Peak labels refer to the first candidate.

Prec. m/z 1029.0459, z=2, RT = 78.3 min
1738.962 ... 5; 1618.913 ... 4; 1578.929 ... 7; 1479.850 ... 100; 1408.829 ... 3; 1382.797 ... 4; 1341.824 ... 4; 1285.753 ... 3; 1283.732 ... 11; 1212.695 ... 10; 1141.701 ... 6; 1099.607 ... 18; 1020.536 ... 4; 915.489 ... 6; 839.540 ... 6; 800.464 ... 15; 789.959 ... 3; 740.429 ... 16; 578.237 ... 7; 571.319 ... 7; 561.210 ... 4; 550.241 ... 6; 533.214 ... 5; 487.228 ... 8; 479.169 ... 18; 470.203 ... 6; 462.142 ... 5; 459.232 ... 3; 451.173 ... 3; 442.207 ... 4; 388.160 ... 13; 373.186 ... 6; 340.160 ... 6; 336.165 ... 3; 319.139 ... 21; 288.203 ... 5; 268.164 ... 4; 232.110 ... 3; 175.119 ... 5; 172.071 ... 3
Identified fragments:
mz,ion
175.12,y1
288.20,y2
571.32,y5
800.46,y7
915.49,y8
1099.61,y10
1212.70,y11
1283.73,y12
1382.80,y13
1479.85,y14
740.43,y14++
1578.93,y15
789.96,y15++
1738.96,y16
172.07,b2
319.14,b3
479.17,b4
578.24,b5
462.14,b4-NH3
561.21,b5-NH3
451.17,a4
550.24,a5
1020.54,p-NH3++
268.16,internal-PVA
Possible sequences:
* NGFC(+57.02)VPVAIALDTKGPEIR (confidence 99%)
Monoisotopic mass: 2056.0775 Da | Precursor mass error: -0.1 ppm | Bond coverage: 13 of 18 | Measured neutral mass: 2056.077 Da | Residues the ladder does not order: N1-G2, A10-L11, T13-K14, G15-E17

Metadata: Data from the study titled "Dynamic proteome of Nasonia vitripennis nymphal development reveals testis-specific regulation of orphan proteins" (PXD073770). This one is from Nasonia vitripennis. The enzyme used for digestion was trypsin. The peptides were measured on Q Exactive HF.